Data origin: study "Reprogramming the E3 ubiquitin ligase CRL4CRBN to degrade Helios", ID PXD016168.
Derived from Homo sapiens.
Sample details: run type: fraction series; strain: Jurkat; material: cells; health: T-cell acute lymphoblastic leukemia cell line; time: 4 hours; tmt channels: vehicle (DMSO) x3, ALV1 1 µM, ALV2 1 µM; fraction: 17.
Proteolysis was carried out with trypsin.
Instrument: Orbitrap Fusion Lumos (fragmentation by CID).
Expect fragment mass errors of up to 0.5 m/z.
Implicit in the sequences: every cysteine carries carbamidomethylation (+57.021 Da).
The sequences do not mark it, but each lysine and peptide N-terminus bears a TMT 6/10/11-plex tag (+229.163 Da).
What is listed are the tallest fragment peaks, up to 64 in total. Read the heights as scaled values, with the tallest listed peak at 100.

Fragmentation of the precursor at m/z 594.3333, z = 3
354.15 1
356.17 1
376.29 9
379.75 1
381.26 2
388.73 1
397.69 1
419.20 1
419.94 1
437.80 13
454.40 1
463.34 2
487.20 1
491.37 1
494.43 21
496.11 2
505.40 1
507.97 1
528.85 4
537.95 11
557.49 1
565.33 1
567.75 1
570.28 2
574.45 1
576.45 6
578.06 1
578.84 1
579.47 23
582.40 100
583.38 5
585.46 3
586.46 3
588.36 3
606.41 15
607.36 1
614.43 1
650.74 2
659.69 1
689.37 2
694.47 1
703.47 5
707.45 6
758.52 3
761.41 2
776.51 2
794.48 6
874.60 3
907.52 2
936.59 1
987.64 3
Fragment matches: {"y1": 376.29, "y3": 606.41, "y4": 707.45, "y5": 794.48, "b5": 761.41, "b6": 874.60, "b6^2": 437.80, "b7": 987.64, "b7^2": 494.43, "b8^2": 537.95, "b11^2": 703.47, "y5-18": 776.51, "b8-18^2": 528.85, "b9-18^2": 579.47, "y3 isotope": 607.36}
Proposed peptides:
- NAAQFLLSTN(deam)DK (0.98)
Modified residues: deamidation on N10
Chemical formula: C73[13C]8H131N17[15N]2O25
Error: +0.5 ppm
Intensity explained: 43%
Bonds covered: 6 of 11
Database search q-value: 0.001
Measured neutral mass: 1779.978 Da
Residues the ladder does not order: N1-F5, N10-D11